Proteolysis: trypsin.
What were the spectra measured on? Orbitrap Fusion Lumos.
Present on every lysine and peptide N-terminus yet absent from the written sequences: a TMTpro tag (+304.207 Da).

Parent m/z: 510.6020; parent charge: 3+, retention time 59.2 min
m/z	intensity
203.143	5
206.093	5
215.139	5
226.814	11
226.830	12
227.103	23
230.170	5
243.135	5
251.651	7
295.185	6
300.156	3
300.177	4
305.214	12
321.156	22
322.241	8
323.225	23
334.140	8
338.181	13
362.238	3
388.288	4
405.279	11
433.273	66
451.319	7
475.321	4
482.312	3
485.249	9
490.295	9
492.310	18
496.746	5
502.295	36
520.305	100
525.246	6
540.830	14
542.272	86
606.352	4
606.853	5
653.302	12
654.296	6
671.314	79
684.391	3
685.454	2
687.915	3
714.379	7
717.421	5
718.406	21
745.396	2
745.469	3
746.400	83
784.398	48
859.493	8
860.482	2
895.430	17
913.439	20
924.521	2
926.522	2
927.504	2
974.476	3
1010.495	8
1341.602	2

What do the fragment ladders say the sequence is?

For precursor m/z 510.6020 and charge 3+: neutral mass 1528.784 Da.

y ions in order from the C-terminus, measured from water plus a proton (19.018):
y2 338.181: +319.163 = a gap that could be R + Y
y3 485.249: +147.068 = F
y4 542.272: +57.023 = G
y5 671.314: +129.042 = E
y6 784.398: +113.084 = L/I
y7 913.439: +129.041 = E
y8 1010.495: +97.056 = P
From the last y ion to the whole peptide (MH+): 519.30 = a gap that could be N + T, or Q + S, after taking off the terminal +304.21

We read the b series from the N-terminus, starting from a proton (1.007):
b1 433.273: +432.266 = Q with the terminal +304.21
b2 520.305: +87.032 = S
b4 746.400: +226.095 = a gap that could be E + P

Putting the steps together: QSPELEGF[gap 319.163]. This is not a full sequence. Leu and Ile weigh the same, so both are written L.

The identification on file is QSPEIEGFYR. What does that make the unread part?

YR accounts for the 319.163 gap (calc. 319.164).
The whole peptide comes to 1528.785 Da, against 1528.784 measured.

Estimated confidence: near certain, 99%
What each peak is: internal-EI-CO at 215.139, internal-PE at 227.103, internal-EI at 243.135, internal-IEG at 300.156, cleaved tag at 305.214, y2-NH3 at 321.156, internal-EGF at 334.140, y2 at 338.181, a1 at 405.279, b1 at 433.273, y3 at 485.249, a2 at 492.310, y8-H2O(2+) at 496.746, b2-H2O at 502.295, b2 at 520.305, y4-NH3 at 525.246, y4 at 542.272, y5-H2O at 653.302, y5 at 671.314, a4 at 718.406, b4 at 746.400, y6 at 784.398, y7-H2O at 895.430, y7 at 913.439, y8 at 1010.495